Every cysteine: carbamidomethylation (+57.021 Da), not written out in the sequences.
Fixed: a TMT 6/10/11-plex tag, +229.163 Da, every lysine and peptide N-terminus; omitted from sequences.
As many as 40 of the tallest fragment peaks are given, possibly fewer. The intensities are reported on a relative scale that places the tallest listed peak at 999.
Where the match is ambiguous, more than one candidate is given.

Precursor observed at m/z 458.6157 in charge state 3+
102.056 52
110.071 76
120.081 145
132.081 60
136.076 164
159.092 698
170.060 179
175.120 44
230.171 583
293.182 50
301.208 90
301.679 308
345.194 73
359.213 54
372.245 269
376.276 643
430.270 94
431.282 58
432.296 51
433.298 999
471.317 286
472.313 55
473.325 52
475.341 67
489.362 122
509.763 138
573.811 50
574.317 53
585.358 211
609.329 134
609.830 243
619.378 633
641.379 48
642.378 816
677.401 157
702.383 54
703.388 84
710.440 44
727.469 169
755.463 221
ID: AAVNGLWGK
Conf.: 0.99
Also possible: none close
Elemental formula: C58[13C]8H106N14[15N]2O15 | Theoretical neutral mass: 1372.8233 Da | Precursor mass error: +1.5 ppm | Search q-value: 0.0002 | Precursor neutral mass: 1372.825 Da | Stretches of unproven order: none
Peak assignments:
433.298	y2
642.378	b5
159.092	immonium W
376.276	y1
619.378	y3
230.171	whole tag
301.679	y3-17^2+
471.317	b3
372.245	b2
755.463	b6
585.358	b4
727.469	a6
301.208	b1

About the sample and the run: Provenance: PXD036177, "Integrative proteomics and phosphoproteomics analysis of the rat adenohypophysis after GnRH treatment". Source organism: Rattus norvegicus. Conditions of this sample: material: adenohypophysis; multiplexed conditions: negative control and GnRH (gonadorelin) treated. Proteins were subjected to digestion with trypsin. Precursors were fragmented using HCD; instrument: Q Exactive HF.